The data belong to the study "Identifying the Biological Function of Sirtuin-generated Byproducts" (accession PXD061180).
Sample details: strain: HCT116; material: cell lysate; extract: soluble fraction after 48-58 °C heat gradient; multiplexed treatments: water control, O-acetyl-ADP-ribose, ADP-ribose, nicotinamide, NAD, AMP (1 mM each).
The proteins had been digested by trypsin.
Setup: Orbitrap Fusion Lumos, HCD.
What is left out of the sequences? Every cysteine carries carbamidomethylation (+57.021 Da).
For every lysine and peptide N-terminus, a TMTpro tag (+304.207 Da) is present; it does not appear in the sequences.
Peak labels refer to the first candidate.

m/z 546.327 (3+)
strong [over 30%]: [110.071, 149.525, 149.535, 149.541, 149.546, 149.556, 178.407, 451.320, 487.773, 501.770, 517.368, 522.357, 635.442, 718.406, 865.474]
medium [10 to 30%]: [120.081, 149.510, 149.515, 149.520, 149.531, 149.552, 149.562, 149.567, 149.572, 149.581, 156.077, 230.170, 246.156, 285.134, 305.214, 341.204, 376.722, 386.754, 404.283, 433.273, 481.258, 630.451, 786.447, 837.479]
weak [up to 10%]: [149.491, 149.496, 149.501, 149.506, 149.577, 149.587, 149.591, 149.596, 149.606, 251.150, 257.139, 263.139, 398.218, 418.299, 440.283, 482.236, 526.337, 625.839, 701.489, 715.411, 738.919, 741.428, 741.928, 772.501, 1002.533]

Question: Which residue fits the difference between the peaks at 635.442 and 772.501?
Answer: The gap equals 137.059 and corresponds to histidine (H), which has a residue mass of 137.059.

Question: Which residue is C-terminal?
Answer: Lysine (K).

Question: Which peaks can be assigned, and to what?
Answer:
- imm H, 110.071
- imm F, 120.081
- internal HL, 251.150
- internal FH-CO, 257.139
- internal FH, 285.134
- whole tag, 305.214
- y4²⁺, 386.754
- internal FHL, 398.218
- b1, 433.273
- y1, 451.320
- b6²⁺, 501.770
- y2, 522.357
- y3, 635.442
- b4, 718.406
- y4, 772.501
- a5, 837.479
- b5, 865.474
- b6, 1002.533

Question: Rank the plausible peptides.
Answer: QLGDFHLAK
Certainty: very high